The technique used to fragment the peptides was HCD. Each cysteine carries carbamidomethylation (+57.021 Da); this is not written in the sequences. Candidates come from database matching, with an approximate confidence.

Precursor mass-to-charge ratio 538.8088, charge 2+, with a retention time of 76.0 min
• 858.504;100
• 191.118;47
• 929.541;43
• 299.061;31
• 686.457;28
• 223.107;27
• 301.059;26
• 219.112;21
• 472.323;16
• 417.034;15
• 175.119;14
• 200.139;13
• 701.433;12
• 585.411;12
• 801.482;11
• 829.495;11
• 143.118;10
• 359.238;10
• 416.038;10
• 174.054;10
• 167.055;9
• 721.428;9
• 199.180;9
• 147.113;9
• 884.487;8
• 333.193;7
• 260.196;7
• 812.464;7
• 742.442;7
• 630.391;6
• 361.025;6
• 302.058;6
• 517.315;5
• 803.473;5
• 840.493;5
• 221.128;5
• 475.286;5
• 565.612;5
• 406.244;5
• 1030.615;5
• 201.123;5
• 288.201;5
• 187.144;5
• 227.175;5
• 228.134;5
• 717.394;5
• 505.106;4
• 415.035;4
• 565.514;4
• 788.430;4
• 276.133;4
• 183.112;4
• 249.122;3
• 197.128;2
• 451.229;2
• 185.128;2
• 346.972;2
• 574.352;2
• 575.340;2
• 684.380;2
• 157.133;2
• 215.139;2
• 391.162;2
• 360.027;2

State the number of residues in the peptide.
Its length is 10 residues.

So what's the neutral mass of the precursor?
M = (m/z − 1.00728) × 2 = 1075.603 Da.

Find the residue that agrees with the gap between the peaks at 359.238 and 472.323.
The gap comes to 113.085. The residue that fits is leucine or isoleucine (L/I), residue mass 113.084.

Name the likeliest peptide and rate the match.
FAGDTLLAIR, probability 99%

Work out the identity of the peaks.
858.504 is y8 | 191.118 is a2 | 929.541 is y9 | 686.457 is y6 | 219.112 is b2 | 472.323 is y4 | 175.119 is y1 | 585.411 is y5 | 801.482 is y7 | 359.238 is y3 | 199.180 is int(LL-CO) | 884.487 is b9-H2O | 840.493 is y8-H2O | 288.201 is y2 | 187.144 is int(TL-CO) | 227.175 is int(LL) | 276.133 is b3 | 197.128 is int(TL-H2O) | 185.128 is int(LA) | 157.133 is int(LA-CO) | 215.139 is int(TL) | 391.162 is b4

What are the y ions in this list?
y1, y2, y3, y4, y5, y6, y7, y8 and y9.